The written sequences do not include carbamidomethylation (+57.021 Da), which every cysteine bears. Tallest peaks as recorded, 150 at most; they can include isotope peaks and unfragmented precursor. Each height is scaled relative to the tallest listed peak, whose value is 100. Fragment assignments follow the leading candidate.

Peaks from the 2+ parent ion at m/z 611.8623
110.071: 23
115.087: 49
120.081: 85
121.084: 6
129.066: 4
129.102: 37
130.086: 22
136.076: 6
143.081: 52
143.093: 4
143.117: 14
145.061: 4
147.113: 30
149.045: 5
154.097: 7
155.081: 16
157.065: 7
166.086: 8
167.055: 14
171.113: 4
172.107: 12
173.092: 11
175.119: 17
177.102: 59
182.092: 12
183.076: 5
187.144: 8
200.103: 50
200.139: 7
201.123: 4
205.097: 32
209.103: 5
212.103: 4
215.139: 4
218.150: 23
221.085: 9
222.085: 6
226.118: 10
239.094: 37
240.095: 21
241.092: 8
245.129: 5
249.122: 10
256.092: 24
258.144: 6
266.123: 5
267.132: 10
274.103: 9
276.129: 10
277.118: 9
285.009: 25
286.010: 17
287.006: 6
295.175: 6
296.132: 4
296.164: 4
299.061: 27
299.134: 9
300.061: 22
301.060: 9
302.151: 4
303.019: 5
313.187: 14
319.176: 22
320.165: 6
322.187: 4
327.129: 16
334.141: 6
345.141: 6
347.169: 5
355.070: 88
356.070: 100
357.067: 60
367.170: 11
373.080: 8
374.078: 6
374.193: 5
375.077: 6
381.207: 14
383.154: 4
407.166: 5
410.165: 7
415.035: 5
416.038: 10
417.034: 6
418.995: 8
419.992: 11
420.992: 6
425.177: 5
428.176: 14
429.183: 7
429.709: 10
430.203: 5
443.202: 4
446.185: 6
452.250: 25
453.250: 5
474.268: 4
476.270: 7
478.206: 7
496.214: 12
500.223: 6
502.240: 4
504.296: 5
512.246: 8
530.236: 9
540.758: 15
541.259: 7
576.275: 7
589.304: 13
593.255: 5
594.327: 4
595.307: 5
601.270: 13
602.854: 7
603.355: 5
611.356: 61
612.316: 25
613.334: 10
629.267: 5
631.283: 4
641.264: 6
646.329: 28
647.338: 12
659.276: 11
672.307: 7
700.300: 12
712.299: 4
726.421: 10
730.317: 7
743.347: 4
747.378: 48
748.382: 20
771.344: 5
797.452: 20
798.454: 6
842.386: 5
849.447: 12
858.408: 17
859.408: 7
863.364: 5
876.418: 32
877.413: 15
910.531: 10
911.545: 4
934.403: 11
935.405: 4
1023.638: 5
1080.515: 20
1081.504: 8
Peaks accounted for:
147.113,y1 +K
476.270,y4 +TVE
797.452,y7 +ALH
910.531,y8 +I
200.103,b2 +QA
313.187,b3 +L
129.102,y1-18
130.086,y1-17
258.144,y2-18
182.092,b2-18
183.076,b2-17
295.175,b3-18
172.107,a2
602.854,precursor-18^2
110.071,H immonium
603.355,precursor-18^2 iso1
798.454,y7 iso1
Peptide call: QALIALHTVEK
Probability correct: 0.90
PTMs: none; Chemical formula: C55H95N15O16; Mass error: +1.6 ppm; Explained intensity: 13%; Observed mass: 1221.710 Da; Order not shown by the fragments: Q1-A2, A5-H7, T8-E10

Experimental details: Protease: trypsin. Acquired on Q Exactive with HCD.